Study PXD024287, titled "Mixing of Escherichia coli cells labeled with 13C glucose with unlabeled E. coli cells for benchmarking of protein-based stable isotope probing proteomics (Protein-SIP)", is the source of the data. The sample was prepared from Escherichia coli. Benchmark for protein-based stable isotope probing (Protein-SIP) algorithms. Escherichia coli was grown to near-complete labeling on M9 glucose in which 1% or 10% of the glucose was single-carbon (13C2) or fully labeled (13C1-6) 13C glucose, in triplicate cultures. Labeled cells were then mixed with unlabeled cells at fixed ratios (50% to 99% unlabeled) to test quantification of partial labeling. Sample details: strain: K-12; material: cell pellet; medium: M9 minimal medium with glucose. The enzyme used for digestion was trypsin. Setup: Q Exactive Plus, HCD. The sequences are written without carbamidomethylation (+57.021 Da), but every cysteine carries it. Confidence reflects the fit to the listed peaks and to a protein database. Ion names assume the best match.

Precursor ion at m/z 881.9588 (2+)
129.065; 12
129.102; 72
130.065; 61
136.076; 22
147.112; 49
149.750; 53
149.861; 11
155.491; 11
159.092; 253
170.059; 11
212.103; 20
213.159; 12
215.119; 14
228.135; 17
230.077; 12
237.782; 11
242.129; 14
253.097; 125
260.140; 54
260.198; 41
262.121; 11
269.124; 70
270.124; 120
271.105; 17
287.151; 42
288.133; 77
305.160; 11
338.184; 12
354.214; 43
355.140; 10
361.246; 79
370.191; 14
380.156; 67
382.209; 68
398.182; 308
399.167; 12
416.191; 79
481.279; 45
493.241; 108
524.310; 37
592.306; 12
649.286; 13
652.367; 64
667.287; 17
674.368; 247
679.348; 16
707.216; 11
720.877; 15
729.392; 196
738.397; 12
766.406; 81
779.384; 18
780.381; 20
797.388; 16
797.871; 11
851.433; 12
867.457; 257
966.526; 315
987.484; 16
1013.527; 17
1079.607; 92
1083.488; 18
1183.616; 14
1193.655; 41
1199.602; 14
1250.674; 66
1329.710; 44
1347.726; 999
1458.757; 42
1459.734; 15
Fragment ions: 147.112 y1, 260.198 y2, 361.246 y3, 524.310 y4, 652.367 y6, 766.406 y7, 867.457 y8, 966.526 y9, 1079.607 y10, 1193.655 y11, 1250.674 y12, 1347.726 y13, 674.368 y13(2+), 738.397 y14(2+), 288.133 b2, 416.191 b3, 797.388 b7, 129.102 y1-H2O, 1329.710 y13-H2O, 1458.757 y14-NH3, 729.392 y14-H2O(2+), 270.124 b2-H2O, 398.182 b3-H2O, 399.167 b3-NH3, 667.287 b6-NH3, 779.384 b7-H2O, 780.381 b7-NH3, 260.140 a2, 129.065 internal-GA, 213.159 internal-IV, 228.135 internal-NI, 269.124 internal-PGN, 382.209 internal-PGNI, 481.279 internal-PGNIV, 136.076 immonium Y, 159.092 immonium W
Proposed peptides: {"WTQPGNIVTNGAYTLK": 0.99}
Modifications: none
Calculated mass: 1761.9050 Da
Mass error: -1.1 ppm
Matched intensity: 82%
Source protein: Periplasmic oligopeptide-binding protein OppA (oppA, P23843)
Position in protein: 205-220
Measured neutral mass: 1761.903 Da